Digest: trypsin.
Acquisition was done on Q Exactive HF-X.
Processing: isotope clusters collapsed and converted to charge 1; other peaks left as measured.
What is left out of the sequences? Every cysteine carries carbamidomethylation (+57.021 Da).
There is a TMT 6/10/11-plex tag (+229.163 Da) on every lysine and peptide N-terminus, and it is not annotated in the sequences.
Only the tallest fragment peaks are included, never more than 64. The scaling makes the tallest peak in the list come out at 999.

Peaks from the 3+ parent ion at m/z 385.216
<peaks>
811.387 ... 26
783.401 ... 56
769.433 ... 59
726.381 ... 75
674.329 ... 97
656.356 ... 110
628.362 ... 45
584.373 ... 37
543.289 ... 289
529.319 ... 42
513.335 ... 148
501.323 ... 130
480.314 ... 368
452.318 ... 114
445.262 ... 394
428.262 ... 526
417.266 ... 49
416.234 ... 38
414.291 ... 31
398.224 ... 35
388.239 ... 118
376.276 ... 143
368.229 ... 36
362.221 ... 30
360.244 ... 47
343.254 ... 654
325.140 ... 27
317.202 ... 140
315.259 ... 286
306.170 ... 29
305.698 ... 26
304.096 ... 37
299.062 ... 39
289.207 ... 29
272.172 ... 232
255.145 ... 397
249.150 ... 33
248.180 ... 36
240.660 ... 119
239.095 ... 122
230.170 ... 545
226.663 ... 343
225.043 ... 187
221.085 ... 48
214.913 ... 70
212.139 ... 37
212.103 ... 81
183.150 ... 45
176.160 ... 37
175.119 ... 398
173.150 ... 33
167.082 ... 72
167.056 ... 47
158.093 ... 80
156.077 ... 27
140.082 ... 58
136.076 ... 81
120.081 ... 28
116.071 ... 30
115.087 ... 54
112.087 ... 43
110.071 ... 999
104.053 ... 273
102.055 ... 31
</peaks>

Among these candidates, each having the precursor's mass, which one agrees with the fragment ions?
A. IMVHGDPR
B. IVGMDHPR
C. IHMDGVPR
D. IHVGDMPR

C, IHMDGVPR. b and y ions matched to peaks: 4 for A, 4 for B, 11 for C and 7 for D.

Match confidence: very high, 99%
Interpreted peaks:
imm. M	104.053
imm. H	110.071
imm. R-NH3	112.087
y1-NH3	158.093
y1	175.119
cleaved tag	230.170
b2^2	240.660
y2-NH3	255.145
y2	272.172
int. MDG	304.096
a1	315.259
b1	343.254
y4	428.262
a2	452.318
b2	480.314
y5	543.289
y6	674.329
b4	726.381
b5	783.401
y7	811.387